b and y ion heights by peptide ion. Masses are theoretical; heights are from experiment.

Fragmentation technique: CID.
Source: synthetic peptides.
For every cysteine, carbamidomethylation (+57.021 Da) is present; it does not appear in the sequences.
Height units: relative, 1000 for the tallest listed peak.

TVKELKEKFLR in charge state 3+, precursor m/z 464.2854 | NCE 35
175.119  111 = y1
201.123  97 = b2
229.634  14 = b4^2+
282.187  28 = y4^2+
288.203  56 = y2
329.218  69 = b3
346.708  56 = y5^2+
350.224  56 = b6^2+
410.756  97 = y6^2+
414.745  83 = b7^2+
435.271  194 = y3
458.261  917 = b4
478.792  56 = b8^2+
531.819  208 = y8^2+
552.327  69 = b9^2+
563.366  97 = y4
571.345  42 = b5
595.866  1000 = y9^2+
608.869  69 = b10^2+
645.401  69 = y10^2+
692.409  83 = y5
699.440  28 = b6

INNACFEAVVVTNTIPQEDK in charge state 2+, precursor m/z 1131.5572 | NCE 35
391.182  56 = y3
572.796  44 = y10^2+
616.294  1000 = y5
707.383  78 = y13^2+
720.313  11 = b6
729.378  89 = y6
830.425  100 = y7
845.438  33 = y15^2+
920.393  111 = b8
925.454  56 = y16^2+
944.468  300 = y8
1019.461  89 = b9
1045.516  622 = y9
1075.015  178 = y19^2+
1118.530  256 = b10
1144.584  367 = y10
1217.598  267 = b11
1243.653  456 = y11
1318.646  189 = b12
1342.721  78 = y12
1413.758  89 = y13
1533.737  89 = b14
1542.801  89 = y14
1646.821  722 = b15
1689.869  89 = y15

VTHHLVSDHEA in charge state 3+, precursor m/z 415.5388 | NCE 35
201.123  200 = b2
219.098  30 = y2
238.124  20 = b4^2+
279.611  20 = y5^2+
294.666  120 = b5^2+
329.146  50 = y6^2+
338.182  30 = b3
344.200  280 = b6^2+
356.156  50 = y3
385.688  1000 = y7^2+
387.716  70 = b7^2+
445.230  50 = b8^2+
454.217  120 = y8^2+
471.183  40 = y4
475.241  90 = b4
513.759  430 = b9^2+
522.747  780 = y9^2+
558.215  460 = y5
573.270  490 = y10^2+
578.281  130 = b10^2+
588.325  130 = b5
657.284  120 = y6
770.368  40 = y7
889.453  30 = b8
907.427  40 = y8

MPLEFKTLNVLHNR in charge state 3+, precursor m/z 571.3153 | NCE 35
175.119  21 = y1
213.614  11 = y3^2+
229.101  21 = b2
270.156  21 = y4^2+
289.162  32 = y2
342.185  53 = b3
376.712  21 = y6^2+
424.223  32 = b7^2+
426.221  147 = y3
433.254  11 = y7^2+
471.227  42 = b4
480.765  11 = b8^2+
483.778  42 = y8^2+
539.305  168 = y4
547.825  32 = y9^2+
587.320  32 = b10^2+
618.296  21 = b5
621.359  253 = y10^2+
638.373  53 = y5
643.862  21 = b11^2+
685.881  284 = y11^2+
712.392  32 = b12^2+
742.423  474 = y12^2+
746.391  11 = b6
752.416  53 = y6
769.413  21 = b13^2+
790.949  1000 = y13^2+
865.500  11 = y7
966.548  32 = y8

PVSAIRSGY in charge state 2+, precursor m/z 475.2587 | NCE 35
182.081  30 = y1
197.128  220 = b2
284.160  50 = b3
326.135  20 = y3
355.198  40 = b4
356.211  10 = b7^2+
384.722  40 = b8^2+
468.282  20 = b5
482.236  70 = y4
595.320  120 = y5
624.383  30 = b6
666.357  100 = y6
753.389  1000 = y7
768.436  20 = b8
852.457  60 = y8

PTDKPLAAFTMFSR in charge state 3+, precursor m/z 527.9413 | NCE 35
175.119  51 = y1
199.108  51 = b2
205.113  68 = y3^2+
221.618  34 = b4^2+
262.151  102 = y2
270.145  68 = b5^2+
314.135  68 = b3
321.157  102 = y5^2+
326.687  102 = b6^2+
362.205  153 = b7^2+
394.692  119 = y6^2+
397.724  491 = b8^2+
409.219  915 = y3
430.210  51 = y7^2+
442.230  119 = b4
465.729  51 = y8^2+
471.258  796 = b9^2+
521.782  153 = b10^2+
539.282  68 = b5
540.260  1000 = y4
570.797  51 = y10^2+
587.302  186 = b11^2+
634.845  85 = y11^2+
641.308  983 = y5
652.366  119 = b6
660.836  169 = b12^2+
692.358  796 = y12^2+
704.352  51 = b13^2+
723.404  186 = b7
742.882  305 = y13^2+
788.376  390 = y6
794.441  339 = b8
859.413  136 = y7
930.450  34 = y8
941.509  153 = b9
1042.557  51 = b10
1043.534  17 = y9
1140.587  34 = y10

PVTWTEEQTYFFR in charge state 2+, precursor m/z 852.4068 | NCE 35
298.176  120 = b3
322.187  110 = y2
469.256  370 = y3
484.255  90 = b4
585.303  80 = b5
632.319  360 = y4
703.822  40 = y10^2+
714.346  110 = b6
733.367  380 = y5
754.346  160 = y11^2+
803.880  10 = y12^2+
843.388  140 = b7
861.425  360 = y6
971.447  130 = b8
990.468  560 = y7
1072.495  120 = b9
1119.510  670 = y8
1220.558  1000 = y9
1235.558  90 = b10
1382.626  70 = b11
1406.638  450 = y10
1507.685  650 = y11
1529.695  40 = b12
1606.754  20 = y12

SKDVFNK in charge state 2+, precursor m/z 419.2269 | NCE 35
147.113  47 = y1
215.618  118 = b4^2+
216.134  259 = b2
261.156  59 = y2
331.161  106 = b3
375.711  118 = y6^2+
408.224  177 = y3
430.230  71 = b4
507.293  224 = y4
577.298  82 = b5
622.320  1000 = y5
691.341  47 = b6

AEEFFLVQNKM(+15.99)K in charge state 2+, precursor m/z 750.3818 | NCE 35
294.148  200 = y2
330.130  200 = b3
477.198  300 = b4
512.286  100 = y8^2+
536.286  400 = y4
585.821  700 = y9^2+
624.266  300 = b5
650.342  1000 = y10^2+
664.345  700 = y5
737.350  400 = b6
763.413  700 = y6
836.419  400 = b7
876.497  900 = y7
964.477  100 = b8
1023.566  600 = y8
1170.634  100 = y9
1206.615  100 = b10
1353.651  100 = b11